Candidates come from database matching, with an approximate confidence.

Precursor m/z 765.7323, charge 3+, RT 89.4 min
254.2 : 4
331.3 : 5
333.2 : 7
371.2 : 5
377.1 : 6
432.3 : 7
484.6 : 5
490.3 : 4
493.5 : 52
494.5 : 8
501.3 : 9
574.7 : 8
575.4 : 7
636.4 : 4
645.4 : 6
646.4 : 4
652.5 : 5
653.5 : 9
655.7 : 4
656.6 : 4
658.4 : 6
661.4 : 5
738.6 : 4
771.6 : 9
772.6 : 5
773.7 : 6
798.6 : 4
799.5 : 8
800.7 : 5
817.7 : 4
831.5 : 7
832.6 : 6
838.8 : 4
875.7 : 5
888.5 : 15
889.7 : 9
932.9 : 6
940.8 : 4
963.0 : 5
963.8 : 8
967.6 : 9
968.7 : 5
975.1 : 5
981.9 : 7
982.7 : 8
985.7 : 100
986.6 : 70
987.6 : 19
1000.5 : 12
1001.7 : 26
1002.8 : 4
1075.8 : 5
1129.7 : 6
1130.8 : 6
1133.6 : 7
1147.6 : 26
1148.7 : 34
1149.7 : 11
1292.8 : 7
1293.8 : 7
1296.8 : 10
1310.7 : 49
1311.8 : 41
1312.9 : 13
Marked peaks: {"985.7": "y9", "986.6": "y9 isotope", "493.5": "y9^2+", "1310.7": "b11", "1311.8": "b11 isotope", "1148.7": "y10", "1147.6": "b10", "888.5": "y8", "1000.5": "b9", "1149.7": "y10 isotope", "771.6": "b7", "889.7": "y8 isotope", "967.6": "y9-H2O", "831.5": "y7", "333.2": "y2", "432.3": "y3", "658.4": "b6", "645.4": "y5", "371.2": "b4", "968.7": "y9-H2O isotope", "772.6": "b7 isotope", "963.0": "y16^2+", "254.2": "b3-H2O"}
Interpretation: ATVVC[+71.0371]LINDFYPGSVNVVWK (good, 90%)
Monoisotopic mass: 2294.1769 Da
Backbone bonds with an ion: 11 of 19
Source protein: Uncharacterized protein (A0AC11CP05)
Measured neutral mass: 2294.175 Da
Order taken from the database: A1-V4, C5-L6, N8-D9, S14-V15, N16-V17, W19-K20

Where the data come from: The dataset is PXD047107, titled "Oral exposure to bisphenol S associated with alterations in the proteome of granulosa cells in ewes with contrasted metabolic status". Taxon: Ovis aries. The study examines how chronic oral bisphenol S exposure (0 or 50 µg/kg/day) affects the granulosa cell proteome of ewes on restricted or well-fed diets, in a 2x2 design with 4 pooled biological replicates per group. Experimental condition: strain: Ile-de-France; material: granulosa cells from preovulatory follicles; fraction: gel band 3. The protease used was trypsin. The peptides were measured on LTQ Orbitrap Velos. Low-resolution MS/MS; allow 0.5 m/z on fragment masses.